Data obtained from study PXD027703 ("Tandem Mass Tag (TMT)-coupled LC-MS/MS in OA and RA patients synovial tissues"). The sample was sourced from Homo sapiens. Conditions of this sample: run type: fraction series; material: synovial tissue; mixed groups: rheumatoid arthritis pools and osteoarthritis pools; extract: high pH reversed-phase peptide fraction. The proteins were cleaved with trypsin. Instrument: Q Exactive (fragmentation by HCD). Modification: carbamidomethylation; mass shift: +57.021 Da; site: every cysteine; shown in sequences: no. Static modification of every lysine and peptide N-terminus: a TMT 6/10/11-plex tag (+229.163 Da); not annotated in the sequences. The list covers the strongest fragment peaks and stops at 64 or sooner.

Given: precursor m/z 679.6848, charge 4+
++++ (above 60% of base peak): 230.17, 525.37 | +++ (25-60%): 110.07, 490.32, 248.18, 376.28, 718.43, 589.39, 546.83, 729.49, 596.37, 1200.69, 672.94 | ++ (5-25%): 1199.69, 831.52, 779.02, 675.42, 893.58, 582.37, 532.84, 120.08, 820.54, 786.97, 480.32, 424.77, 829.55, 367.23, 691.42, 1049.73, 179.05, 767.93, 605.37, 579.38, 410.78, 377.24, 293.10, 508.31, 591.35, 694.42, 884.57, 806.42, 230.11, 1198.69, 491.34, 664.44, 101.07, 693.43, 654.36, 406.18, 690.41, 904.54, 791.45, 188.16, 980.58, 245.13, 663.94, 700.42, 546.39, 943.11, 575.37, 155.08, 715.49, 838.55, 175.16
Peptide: HIVLKPPTIVTQVIEVNK
Chance of being right: 99%
Other candidates: none
PTMs: only the fixed ones; Elemental formula: C118[13C]12H222N27[15N]3O31; Theoretical neutral mass: 2714.7031 Da; Observed mass: 2714.710 Da; Order taken from the database: P6-T8
Assigned peaks: {"101.07": "immonium Q", "110.07": "immonium H", "230.11": "int. TQ", "230.17": "whole tag", "367.23": "b1", "376.28": "y1", "480.32": "b2", "490.32": "y2", "508.31": "int. PPTIV", "525.37": "b5(2+)", "579.38": "b3", "589.39": "y3", "663.94": "b8-H2O(2+)", "664.44": "b8-H2O(2+)+i", "672.94": "b8(2+)", "675.42": "y14(3+)", "700.42": "y4-H2O", "718.43": "y4", "729.49": "b9(2+)", "779.02": "b10(2+)", "820.54": "b11-H2O(2+)", "829.55": "b11(2+)", "831.52": "y5", "884.57": "b12-H2O(2+)", "893.58": "b12(2+)", "943.11": "b13(2+)", "1049.73": "b5"}